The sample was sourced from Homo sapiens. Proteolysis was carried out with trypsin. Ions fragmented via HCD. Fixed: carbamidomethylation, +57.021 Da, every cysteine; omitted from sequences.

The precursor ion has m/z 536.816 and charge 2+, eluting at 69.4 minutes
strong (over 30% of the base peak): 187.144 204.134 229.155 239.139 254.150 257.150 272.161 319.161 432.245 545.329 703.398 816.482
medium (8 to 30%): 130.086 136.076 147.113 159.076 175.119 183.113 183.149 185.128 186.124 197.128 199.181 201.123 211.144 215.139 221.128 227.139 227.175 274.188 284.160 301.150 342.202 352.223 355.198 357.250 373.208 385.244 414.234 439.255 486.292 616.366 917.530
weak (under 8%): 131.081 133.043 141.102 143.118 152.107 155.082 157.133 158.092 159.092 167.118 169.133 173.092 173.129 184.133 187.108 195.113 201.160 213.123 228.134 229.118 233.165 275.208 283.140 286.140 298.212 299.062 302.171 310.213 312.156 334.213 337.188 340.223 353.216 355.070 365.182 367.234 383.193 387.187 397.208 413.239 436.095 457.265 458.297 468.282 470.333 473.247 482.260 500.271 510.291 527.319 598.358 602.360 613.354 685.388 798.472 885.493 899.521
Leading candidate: [Acetyl]-LTLSALIDGK, probability 50%; [Acetyl]-LTLSALLDGK, probability 50%
The sequence fits with Ile and with Leu.
Labelled peaks, assuming the first: 130.086 is y1-NH3, 131.081 is internal SA-CO, 147.113 is y1, 157.133 is internal AL-CO, 159.076 is internal SA, 173.129 is internal LS-CO, 183.113 is internal LS-H2O, 185.128 is internal AL, 186.124 is y2-H2O, 187.108 is y2-NH3, 187.144 is internal TL-CO, 197.128 is internal TL-H2O, 199.181 is internal LI-CO, 201.123 is internal LS, 204.134 is y2, 215.139 is internal TL, 227.175 is internal LI, 229.118 is internal ID, 229.155 is a2, 239.139 is b2-H2O, 254.150 is internal LSA-H2O, 257.150 is b2, 272.161 is internal LSA, 284.160 is internal TLS-H2O, 286.140 is internal IDG, 298.212 is internal ALI, 301.150 is y3-H2O, 302.171 is internal TLS, 319.161 is y3, 342.202 is internal LID, 352.223 is b3-H2O, 373.208 is internal TLSA, 385.244 is internal LSAL, 413.239 is internal ALID, 414.234 is y4-H2O, 432.245 is y4, 439.255 is b4-H2O, 457.265 is b4, 510.291 is b5-H2O, 527.319 is y5-H2O, 545.329 is y5, 598.358 is y6-H2O, 616.366 is y6, 685.388 is y7-H2O, 703.398 is y7, 798.472 is y8-H2O, 816.482 is y8, 899.521 is y9-H2O, 917.530 is y9